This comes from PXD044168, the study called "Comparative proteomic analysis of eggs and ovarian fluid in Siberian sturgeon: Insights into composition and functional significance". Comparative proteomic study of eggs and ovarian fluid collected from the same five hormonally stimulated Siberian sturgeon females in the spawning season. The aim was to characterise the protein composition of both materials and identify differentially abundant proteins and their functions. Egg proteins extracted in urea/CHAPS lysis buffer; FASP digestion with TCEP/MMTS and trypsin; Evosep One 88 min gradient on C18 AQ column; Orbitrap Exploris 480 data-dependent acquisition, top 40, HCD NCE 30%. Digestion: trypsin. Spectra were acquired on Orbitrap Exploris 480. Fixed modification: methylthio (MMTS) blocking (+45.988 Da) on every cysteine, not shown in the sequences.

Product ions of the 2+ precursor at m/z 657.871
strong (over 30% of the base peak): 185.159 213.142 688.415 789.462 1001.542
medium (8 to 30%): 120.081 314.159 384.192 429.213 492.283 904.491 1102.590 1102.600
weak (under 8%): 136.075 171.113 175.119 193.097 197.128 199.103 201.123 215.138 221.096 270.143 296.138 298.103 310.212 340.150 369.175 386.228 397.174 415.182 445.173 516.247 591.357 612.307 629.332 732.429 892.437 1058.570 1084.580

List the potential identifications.
LVTPDTPVGFLR (prob. 99%)

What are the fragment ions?
120.08 → imm(F)
175.12 → y1
197.13 → internal PV
201.12 → internal VT
386.23 → y7-H2O^2
415.18 → internal TPDT
591.36 → y5
688.42 → y6
789.46 → y7
904.49 → y8
1001.54 → y9
1084.58 → y10-H2O
1102.59 → y10

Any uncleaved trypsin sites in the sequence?
It has none.

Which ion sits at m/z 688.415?
m/z 688.415 = y6; the last 6 residues (PVGFLR), charge 1+.

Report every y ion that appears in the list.
y1, y5, y6, y7, y8, y9 and y10.

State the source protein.
E3 ubiquitin-protein ligase SMURF1 (EOD39_8607, A0A444U3B6, Acipenser ruthenus), residues 210 to 221; number of other genes with the same peptide: 2.